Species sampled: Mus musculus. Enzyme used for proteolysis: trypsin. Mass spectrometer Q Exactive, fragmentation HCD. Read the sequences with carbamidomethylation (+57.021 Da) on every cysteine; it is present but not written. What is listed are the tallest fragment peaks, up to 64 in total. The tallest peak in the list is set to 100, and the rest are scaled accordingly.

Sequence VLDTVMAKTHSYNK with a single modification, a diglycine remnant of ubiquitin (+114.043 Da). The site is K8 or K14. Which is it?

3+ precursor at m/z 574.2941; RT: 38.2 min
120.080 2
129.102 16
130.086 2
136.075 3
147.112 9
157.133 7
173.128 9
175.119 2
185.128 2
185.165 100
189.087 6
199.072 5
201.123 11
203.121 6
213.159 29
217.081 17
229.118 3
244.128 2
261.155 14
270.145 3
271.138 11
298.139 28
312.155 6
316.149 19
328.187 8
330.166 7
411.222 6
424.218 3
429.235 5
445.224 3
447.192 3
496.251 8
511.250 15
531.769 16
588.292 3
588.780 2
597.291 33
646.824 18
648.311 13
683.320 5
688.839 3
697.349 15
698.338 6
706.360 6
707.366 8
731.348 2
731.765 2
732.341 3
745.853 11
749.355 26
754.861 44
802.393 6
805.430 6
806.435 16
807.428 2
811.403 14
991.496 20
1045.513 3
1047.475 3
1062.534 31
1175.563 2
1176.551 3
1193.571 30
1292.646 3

Position of the modification: K8. Written out: VLDTVMAK(+114.04)THSYNK. A fit to y4 at 511.250, y5 at 648.311 and y6 at 749.355 is obtained with K8 and not with K14.

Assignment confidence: 99%
Ion assignments: 147.112 is y1, 261.155 is y2, 424.218 is y3, 511.250 is y4, 648.311 is y5, 749.355 is y6, 991.496 is y7, 496.251 is y7 2+, 1062.534 is y8, 531.769 is y8 2+, 1193.571 is y9, 597.291 is y9 2+, 1292.646 is y10, 646.824 is y10 2+, 697.349 is y11 2+, 754.861 is y12 2+, 811.403 is y13 2+, 213.159 is b2, 328.187 is b3, 429.235 is b4, 129.102 is y1-H2O, 130.086 is y1-NH3, 244.128 is y2-NH3, 316.149 is y5-NH3 2+, 731.348 is y6-H2O, 1045.513 is y8-NH3, 1175.563 is y9-H2O, 1176.551 is y9-NH3, 588.780 is y9-NH3 2+, 688.839 is y11-NH3 2+, 745.853 is y12-H2O 2+, 802.393 is y13-H2O 2+, 411.222 is b4-H2O, 185.165 is a2, 173.128 is int TV-CO, 189.087 is int DT-CO, 199.072 is int DT-H2O, 201.123 is int TV, 217.081 is int DT, 229.118 is int LD, 312.155 is int LDT-H2O, 330.166 is int LDT, 445.224 is int MAK(+114.04), 447.192 is int DTVM, 136.075 is imm(Y)